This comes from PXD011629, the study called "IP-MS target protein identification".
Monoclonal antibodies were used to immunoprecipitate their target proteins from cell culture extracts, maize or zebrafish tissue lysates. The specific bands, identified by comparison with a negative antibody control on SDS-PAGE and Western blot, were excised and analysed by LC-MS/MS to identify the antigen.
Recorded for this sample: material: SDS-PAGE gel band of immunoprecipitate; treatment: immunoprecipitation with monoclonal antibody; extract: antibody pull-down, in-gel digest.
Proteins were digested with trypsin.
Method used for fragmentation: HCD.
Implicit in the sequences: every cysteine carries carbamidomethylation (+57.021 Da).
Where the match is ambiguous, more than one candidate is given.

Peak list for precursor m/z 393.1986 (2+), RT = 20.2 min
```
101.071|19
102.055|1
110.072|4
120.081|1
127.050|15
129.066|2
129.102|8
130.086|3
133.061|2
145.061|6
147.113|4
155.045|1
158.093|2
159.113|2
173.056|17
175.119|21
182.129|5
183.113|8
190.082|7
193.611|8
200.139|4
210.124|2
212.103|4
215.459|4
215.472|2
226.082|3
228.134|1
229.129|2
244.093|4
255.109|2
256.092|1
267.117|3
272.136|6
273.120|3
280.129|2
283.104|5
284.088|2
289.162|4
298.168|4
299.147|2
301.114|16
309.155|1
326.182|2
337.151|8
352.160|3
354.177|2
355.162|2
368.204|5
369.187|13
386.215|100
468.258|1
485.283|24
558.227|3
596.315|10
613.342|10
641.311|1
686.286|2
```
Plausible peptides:
1. GDQVPNR (confidence 0.98)
PTMs: none
Elemental formula: C31H52N12O12
Calculated mass: 784.3828 Da
Explained intensity: 70%
Cleavages seen: 5 of 6
Precursor neutral mass: 784.383 Da
Order not shown by the fragments: G1-D2
Ion assignments: 386.215 is y3, 485.283 is y4, 175.119 is y1, 101.071 is immonium Q, 173.056 is b2, 301.114 is b3, 369.187 is y3-NH3, 613.342 is y5, 596.315 is y5-NH3, 145.061 is a2, 272.136 is y2-NH3, 368.204 is y3-H2O, 283.104 is b3-H2O, 244.093 is internal DQ, 200.139 is internal QV-CO, 212.103 is internal PN, 289.162 is y2, 273.120 is a3, 158.093 is y1-NH3, 284.088 is b3-NH3, 468.258 is y4-NH3, 228.134 is internal QV, 155.045 is b2-H2O